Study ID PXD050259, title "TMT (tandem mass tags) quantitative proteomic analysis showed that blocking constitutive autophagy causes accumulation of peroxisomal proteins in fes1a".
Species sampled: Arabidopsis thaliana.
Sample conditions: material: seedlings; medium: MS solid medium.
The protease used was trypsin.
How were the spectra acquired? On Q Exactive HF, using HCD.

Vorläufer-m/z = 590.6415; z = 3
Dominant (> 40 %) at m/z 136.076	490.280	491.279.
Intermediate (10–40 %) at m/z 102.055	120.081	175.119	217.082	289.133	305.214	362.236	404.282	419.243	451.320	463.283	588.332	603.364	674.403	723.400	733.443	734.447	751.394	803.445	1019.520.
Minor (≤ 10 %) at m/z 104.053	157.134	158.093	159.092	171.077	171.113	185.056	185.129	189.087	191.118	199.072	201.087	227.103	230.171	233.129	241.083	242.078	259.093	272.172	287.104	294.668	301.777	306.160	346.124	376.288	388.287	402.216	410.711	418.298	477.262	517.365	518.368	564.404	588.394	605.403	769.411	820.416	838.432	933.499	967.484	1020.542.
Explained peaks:
Imm-E 102.055
Imm-M 104.053
Imm-Y 136.076
int(AI-CO) 157.134
y1-NH3+ 158.093
y1+ 175.119
int(AI) 185.129
int(SE-CO) 189.087
int(SE-H2O) 199.072
int(EA) 201.087
int(SE) 217.082
int(EP) 227.103
int(EE-H2O) 241.083
int(EE) 259.093
y2-NH3+ 289.133
intact tag 305.214
y2+ 306.160
int(SEE) 346.124
b1+ 362.236
y3-NH3+ 402.216
y3+ 419.243
a2+ 463.283
y4+ 490.280
b2+ 491.279
b3+ 588.332
y5+ 603.364
y6+ 674.403
a4+ 723.400
b4+ 751.394
y7+ 803.445
b5-H2O+ 820.416
b5+ 838.432
y9+ 1019.520
Possible identities:
1) [TMTpro]-GEPYSEEAIALMR | very high, 99%
Elemental formula: C71[13C]7H125N17[15N]2O25S
Theoretical neutral mass: 1768.8990 Da
Error: +2.1 ppm
Stretches of unproven order: none